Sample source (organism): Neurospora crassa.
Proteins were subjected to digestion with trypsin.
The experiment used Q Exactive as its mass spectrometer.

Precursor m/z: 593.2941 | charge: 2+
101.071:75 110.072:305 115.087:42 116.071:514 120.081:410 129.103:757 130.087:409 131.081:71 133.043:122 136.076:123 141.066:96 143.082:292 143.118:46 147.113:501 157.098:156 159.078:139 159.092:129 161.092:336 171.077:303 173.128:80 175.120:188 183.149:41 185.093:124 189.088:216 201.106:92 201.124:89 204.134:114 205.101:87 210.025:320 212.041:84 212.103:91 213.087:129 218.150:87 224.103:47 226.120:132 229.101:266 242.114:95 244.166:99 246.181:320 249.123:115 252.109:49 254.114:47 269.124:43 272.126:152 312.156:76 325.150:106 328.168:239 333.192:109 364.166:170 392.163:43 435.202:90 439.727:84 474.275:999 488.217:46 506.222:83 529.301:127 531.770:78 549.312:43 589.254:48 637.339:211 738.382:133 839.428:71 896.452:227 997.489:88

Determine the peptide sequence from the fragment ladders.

The precursor appears at m/z 593.2941 with charge 2+; its neutral mass is 1184.574 Da.

y series, reading in from the C-terminus, initial value water plus a proton (19.018):
y1 147.113: +128.095 = K
y2 246.181: +99.068 = V
y4 474.275: +228.094 = a gap that could be D + L/I, or E + V, or M + P, or N + N
y5 637.339: +163.064 = Y
y6 738.382: +101.043 = T
y7 839.428: +101.046 = T
y8 896.452: +57.024 = G
y9 997.489: +101.037 = T
From the last y ion to the whole peptide (MH+): 188.09 = a gap that could be S + T

These singly charged ions give only part of the sequence: [188.09]TGTTY[228.094]VK.

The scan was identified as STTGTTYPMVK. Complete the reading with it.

- ST: calculated 188.080, observed 188.09
- PM: calculated 228.093, observed 228.094
Calculated mass 1184.575 Da; observed 1184.574 Da.

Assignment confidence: 99%
Assignments:
y1-H2O	129.103
y1-NH3	130.087
imm Y	136.076
y1	147.113
a2	161.092
b2-H2O	171.077
b2	189.088
y2	246.181
b3-H2O	272.126
internal-PMV	328.168
internal-YPM	392.163
y8-H2O²⁺	439.727
y4	474.275
y5	637.339
y6	738.382
y7	839.428
y8	896.452
y9	997.489